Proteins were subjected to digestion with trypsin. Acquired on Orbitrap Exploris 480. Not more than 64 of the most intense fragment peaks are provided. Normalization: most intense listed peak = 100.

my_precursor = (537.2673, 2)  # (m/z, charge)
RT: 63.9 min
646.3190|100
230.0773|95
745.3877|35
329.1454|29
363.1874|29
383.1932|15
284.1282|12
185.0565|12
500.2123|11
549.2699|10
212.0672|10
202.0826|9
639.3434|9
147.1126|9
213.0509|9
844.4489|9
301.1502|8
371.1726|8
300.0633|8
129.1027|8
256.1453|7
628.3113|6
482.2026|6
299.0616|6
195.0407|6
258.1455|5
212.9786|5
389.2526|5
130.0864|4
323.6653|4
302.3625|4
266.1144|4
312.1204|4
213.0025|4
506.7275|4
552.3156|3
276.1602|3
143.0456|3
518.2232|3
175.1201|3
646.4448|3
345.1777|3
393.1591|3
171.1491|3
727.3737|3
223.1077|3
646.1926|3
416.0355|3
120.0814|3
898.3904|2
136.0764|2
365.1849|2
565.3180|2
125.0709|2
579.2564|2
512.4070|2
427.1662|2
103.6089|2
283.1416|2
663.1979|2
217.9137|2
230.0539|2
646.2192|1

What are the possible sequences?
DNVVPWSEK [0.99]

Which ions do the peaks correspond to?
y1-18 (129.10), y1-17 (130.09), y1 (147.11), a2 (202.08), b2-18 (212.07), b2-17 (213.05), b2 (230.08), y2-18 (258.15), a3 (301.15), b3-17 (312.12), y5(2+) (323.67), b3 (329.15), y3-18 (345.18), y3 (363.19), internal PWS (371.17), internal PWSE (500.21), y4 (549.27), y5-18 (628.31), y5 (646.32), y6-18 (727.37), y6 (745.39), y7 (844.45)